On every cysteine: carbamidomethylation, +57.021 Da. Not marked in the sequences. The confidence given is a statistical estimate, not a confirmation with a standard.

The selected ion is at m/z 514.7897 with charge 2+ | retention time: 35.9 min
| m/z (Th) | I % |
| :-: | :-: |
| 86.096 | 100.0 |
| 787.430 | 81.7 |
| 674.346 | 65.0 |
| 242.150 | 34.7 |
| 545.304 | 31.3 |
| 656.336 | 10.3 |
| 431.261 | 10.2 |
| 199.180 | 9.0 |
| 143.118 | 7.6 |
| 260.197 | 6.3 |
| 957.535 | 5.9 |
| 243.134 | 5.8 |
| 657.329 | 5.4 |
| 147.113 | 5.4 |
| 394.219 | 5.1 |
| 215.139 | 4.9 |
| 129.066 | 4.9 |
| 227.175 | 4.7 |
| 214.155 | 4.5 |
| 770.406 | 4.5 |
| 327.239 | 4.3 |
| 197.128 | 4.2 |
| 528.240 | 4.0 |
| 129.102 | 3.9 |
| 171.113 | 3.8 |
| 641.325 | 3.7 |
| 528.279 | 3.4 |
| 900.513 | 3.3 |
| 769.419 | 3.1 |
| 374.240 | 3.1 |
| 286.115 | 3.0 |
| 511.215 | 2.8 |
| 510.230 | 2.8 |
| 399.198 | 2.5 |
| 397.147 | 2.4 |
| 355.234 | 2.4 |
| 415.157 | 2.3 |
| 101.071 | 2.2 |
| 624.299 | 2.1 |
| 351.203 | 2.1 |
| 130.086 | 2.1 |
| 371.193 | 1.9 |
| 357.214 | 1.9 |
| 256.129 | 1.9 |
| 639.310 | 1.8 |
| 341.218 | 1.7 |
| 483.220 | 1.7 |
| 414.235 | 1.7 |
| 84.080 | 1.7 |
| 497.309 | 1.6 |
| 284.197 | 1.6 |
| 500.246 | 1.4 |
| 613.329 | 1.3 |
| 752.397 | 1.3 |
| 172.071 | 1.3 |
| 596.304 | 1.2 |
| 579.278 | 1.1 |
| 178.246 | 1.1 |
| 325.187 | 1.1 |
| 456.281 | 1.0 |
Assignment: AGILENGNLK
Confidence: 99%
Close rivals: none
Mods: none; Formula: C44H77N13O15; Monoisotopic mass: 1027.5662 Da; Precursor error: -1.3 ppm; Intensity explained: 90%; Bond coverage: 9 of 9; Observed mass: 1027.565 Da; Termini: one end was not made by the enzyme; Residues the ladder does not order: none
Explained peaks: 86.096: immonium L/I, 787.430: y7, 674.346: y6, 242.150: b3, 545.304: y5, 656.336: y6-H2O, 431.261: y4, 199.180: internal IL-CO, 143.118: internal GI-CO, 260.197: y2, 957.535: y9, 243.134: internal LE, 147.113: y1, 394.219: y7++, 215.139: internal LE-CO, 129.066: b2, 227.175: internal IL, 214.155: a3, 770.406: y7-NH3, 327.239: a4, 129.102: y1-H2O, 171.113: internal GI, 528.279: y5-NH3, 900.513: y8, 769.419: y7-H2O, 374.240: y3, 286.115: internal NGN, 399.198: internal NGNL, 355.234: b4, 415.157: internal ENGN, 101.071: a2, 130.086: y1-NH3, 357.214: y3-NH3, 414.235: y4-NH3, 84.080: immonium K-NH3, 284.197: internal GIL, 172.071: internal NG

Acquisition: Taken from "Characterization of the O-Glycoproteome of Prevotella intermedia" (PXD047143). Material from Prevotella intermedia ATCC 25611 = DSM 20706 was analysed. Sample conditions: strain: ATCC 25611. Digestion of the proteins employed trypsin. Spectra were acquired on Orbitrap Fusion Lumos.